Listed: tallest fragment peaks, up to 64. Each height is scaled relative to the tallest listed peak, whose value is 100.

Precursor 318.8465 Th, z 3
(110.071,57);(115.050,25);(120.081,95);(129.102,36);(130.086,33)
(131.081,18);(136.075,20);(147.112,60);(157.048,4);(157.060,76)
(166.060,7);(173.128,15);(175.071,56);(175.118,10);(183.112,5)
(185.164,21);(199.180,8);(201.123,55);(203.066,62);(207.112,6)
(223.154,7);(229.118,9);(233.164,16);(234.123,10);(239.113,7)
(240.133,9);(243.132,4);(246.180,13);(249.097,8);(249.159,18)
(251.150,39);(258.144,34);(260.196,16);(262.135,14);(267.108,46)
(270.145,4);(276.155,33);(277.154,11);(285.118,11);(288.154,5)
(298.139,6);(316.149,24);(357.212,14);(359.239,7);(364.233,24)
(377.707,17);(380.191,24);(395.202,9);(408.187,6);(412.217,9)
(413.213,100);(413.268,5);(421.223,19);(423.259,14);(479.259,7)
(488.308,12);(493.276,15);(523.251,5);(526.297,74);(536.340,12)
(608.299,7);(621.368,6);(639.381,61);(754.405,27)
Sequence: LSDLLHEK 0.99
Modifications: none | Formula: C42H71N11O14 | Theoretical neutral mass: 953.5182 Da | Mass error: -0.5 ppm | Matched intensity: 67% | Bonds covered: 7 of 7 | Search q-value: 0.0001 | Precursor neutral mass: 953.518 Da
Peak annotations: 110.071 is immonium H | 129.102 is y1-18 | 130.086 is y1-17 | 147.112 is y1 | 173.128 is a2 | 175.071 is SD-28 internal | 183.112 is b2-18 | 201.123 is b2 | 203.066 is SD internal | 207.112 is y3(2+) | 223.154 is LH-28 internal | 229.118 is DL internal | 239.113 is HE-28 internal | 249.097 is HE-18 internal | 251.150 is LH internal | 258.144 is y2-18 | 267.108 is HE internal | 276.155 is y2 | 288.154 is a3 | 298.139 is b3-18 | 316.149 is b3 | 364.233 is LLH internal | 377.707 is y6(2+) | 380.191 is LHE internal | 395.202 is y3-18 | 412.217 is y7-18(2+) | 413.213 is y3 | 421.223 is y7(2+) | 479.259 is DLLH internal | 493.276 is LLHE internal | 526.297 is y4 | 621.368 is y5-18 | 639.381 is y5 | 754.405 is y6

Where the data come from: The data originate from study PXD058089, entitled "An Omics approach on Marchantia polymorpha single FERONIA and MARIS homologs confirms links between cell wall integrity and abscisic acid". The sample comes from Marchantia polymorpha. Recorded for this sample: run type: fraction series; material: thallus with rhizoids; pooled conditions: Tak-1, Tak-2, Mpfer-1, Mpmri-1; extract: strong cation exchange fractionation; fraction: SCX fraction 7. The digest was prepared with trypsin. Instrument = Q Exactive Plus; fragmentation = HCD.